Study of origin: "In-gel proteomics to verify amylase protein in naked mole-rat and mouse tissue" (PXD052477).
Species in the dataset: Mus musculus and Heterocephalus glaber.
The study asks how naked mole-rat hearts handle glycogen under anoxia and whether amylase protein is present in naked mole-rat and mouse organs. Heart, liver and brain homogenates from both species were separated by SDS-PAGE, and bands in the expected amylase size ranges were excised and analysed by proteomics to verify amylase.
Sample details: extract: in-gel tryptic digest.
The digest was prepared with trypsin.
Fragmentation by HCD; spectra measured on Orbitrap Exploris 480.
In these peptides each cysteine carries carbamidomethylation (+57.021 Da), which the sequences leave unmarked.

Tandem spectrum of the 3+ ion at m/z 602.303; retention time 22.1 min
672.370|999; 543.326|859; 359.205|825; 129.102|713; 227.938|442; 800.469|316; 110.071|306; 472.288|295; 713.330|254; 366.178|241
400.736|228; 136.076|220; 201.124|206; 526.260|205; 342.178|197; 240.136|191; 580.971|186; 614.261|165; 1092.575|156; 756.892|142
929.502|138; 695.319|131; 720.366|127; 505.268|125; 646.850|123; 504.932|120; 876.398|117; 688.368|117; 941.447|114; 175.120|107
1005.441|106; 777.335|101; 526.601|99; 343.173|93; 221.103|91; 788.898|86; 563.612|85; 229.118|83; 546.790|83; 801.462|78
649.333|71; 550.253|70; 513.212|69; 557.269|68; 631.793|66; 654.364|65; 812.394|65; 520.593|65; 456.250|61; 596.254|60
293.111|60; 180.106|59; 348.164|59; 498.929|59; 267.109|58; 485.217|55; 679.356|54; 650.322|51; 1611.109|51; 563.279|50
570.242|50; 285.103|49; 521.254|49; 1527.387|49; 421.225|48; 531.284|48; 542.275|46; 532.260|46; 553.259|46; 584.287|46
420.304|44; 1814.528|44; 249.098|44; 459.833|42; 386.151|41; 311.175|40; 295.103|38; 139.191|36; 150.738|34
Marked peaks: y6 = 672.37 | y5 = 543.33 | y3 = 359.21 | y7 = 800.47 | imm H = 110.07 | y4 = 472.29 | b6 = 713.33 | b3 = 366.18 | y7^2+ = 400.74 | imm Y = 136.08 | a2 = 201.12 | y3-NH3 = 342.18 | prec-CH4SO^3+ = 580.97 | b5 = 614.26 | y9 = 1092.58 | y13-CH4SO^2+ = 756.89 | y8 = 929.50 | b6-H2O = 695.32 | y12^2+ = 720.37 | y11^2+ = 646.85 | b7 = 876.40 | y12-CH4SO^2+ = 688.37 | y1 = 175.12 | b8 = 1005.44 | y13^2+ = 788.90 | b2 = 229.12 | y9^2+ = 546.79 | b6-CH4SO = 649.33 | int. YEKE = 550.25 | b4 = 513.21 | b10^2+ = 631.79 | y6-H2O = 654.36 | b7-CH4SO = 812.39 | y8-H2O^2+ = 456.25 | b5-H2O = 596.25 | y3^2+ = 180.11 | b3-H2O = 348.16 | int. EH = 267.11 | a4 = 485.22 | int. HM(ox) = 285.10 | int. EH-H2O = 249.10 | int. HM(ox)T = 386.15
Ranked matches:
- VEHM(ox)TVYEKEAIPSR, probability 0.99
Modifications: oxidation on M4
Matched intensity: 68%
Bond coverage: 12 of 14
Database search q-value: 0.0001
Protein: Glycerophosphocholine cholinephosphodiesterase ENPP6 (ENPP6, G5CAL2)
Location: 293-307
Precursor neutral mass: 1803.887 Da
Order not shown by the fragments: V1-E2, P13-S14